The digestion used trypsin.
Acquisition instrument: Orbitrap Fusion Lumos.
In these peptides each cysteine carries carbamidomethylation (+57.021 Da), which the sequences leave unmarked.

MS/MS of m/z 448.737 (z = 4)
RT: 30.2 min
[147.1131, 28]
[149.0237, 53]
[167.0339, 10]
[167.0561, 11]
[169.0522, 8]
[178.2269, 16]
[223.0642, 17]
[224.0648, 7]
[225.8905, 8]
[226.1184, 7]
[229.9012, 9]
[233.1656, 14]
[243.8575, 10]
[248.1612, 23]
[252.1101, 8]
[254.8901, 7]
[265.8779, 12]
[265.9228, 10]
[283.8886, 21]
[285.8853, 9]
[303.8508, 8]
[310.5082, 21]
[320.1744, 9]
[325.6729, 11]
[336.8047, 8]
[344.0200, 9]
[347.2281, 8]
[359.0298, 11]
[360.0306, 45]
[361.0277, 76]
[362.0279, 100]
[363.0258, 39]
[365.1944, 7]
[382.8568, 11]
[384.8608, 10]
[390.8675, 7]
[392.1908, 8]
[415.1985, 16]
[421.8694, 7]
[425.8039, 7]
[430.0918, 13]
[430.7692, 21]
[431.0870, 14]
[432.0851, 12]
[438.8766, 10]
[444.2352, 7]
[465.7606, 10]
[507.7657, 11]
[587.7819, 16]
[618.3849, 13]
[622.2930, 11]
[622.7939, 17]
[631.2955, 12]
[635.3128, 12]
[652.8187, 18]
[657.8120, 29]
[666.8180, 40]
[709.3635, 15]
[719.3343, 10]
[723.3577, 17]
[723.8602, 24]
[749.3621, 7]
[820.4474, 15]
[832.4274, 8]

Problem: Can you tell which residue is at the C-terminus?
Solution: Lysine, written K.

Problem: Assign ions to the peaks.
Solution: 147.1131 [y(1) +K], 248.1612 [y(2) +T], 347.2281 [y(3) +V], 618.3849 [y(6) +SAL], 325.6729 [b(5)++], 820.4474 [b(7) +LG], 507.7657 [b(9)++ +HG], 587.7819 [b(10)++ +C], 392.1908 [b(10)+++], 631.2955 [b(11)++ +S], 666.8180 [b(12)++ +A], 723.3577 [b(13)++ +L], 622.2930 [b(11)-H2O++], 657.8120 [b(12)-H2O++], 444.2352 [parent-H2O++++], 252.1101 [internal-GHG], 365.1944 [internal-LGHG], 723.8602 [b(13)++ isotope]

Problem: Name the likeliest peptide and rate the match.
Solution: HRVQELGHGCSALVTK
Confidence: almost certain, 99%

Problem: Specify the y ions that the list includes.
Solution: y1, y2, y3 and y6.